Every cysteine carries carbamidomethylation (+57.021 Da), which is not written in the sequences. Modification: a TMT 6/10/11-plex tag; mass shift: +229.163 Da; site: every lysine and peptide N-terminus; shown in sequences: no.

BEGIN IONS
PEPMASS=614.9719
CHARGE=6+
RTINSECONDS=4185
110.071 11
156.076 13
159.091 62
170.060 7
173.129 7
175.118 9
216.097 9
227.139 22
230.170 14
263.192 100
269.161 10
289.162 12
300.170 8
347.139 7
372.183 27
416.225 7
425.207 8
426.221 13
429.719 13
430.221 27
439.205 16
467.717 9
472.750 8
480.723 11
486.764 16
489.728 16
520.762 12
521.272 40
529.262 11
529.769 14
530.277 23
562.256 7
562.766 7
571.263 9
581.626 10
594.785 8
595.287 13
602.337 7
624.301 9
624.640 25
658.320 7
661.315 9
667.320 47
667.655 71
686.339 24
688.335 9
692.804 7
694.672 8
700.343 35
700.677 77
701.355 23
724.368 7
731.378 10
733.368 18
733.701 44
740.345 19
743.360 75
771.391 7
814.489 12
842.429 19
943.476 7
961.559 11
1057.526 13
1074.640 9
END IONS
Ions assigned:
- y1, 175.118
- y2, 289.162
- y3, 426.221
- y5, 686.339
- y6, 743.360
- y6^2, 372.183
- y7, 842.429
- y8, 943.476
- y9, 1057.526
- y9^2, 529.262
- y10^2, 594.785
- b4, 740.345
- b5^2, 439.205
- b6^2, 489.728
- b7^2, 571.263
- b9^2, 692.804
- b11^3, 624.301
- b12^3, 667.320
- b13^3, 700.343
- b14^3, 733.368
- b6-18^2, 480.723
- b7-18^2, 562.256
- internal MNT, 347.139
- internal VLWM, 530.277
- internal DKE, 602.337
- internal DKEE, 731.378
- immonium H, 110.071
- immonium W, 159.091
- tag ion, 230.170
- b12^3 M+1, 667.655
- b13^3 M+1, 700.677
- b14^3 M+1, 733.701
ID: DEHEHTYQDKEEVVLWMNTVGPYHNR (confidence 99%)
Mods: only the fixed ones
Monoisotopic mass: 3683.7833 Da
Error: +1.2 ppm
Explained intensity: 60%
Observed mass: 3683.788 Da
Termini: one end was not made by the enzyme

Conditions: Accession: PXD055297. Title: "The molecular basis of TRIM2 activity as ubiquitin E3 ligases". Species listed for the study: Homo sapiens and Mus musculus. Sample details: method: TMT isobaric labelling, high pH reversed-phase fractionation, nanoLC-MS/MS DDA; fraction: fraction 11. Protease: trypsin. Fragmentation technique: HCD.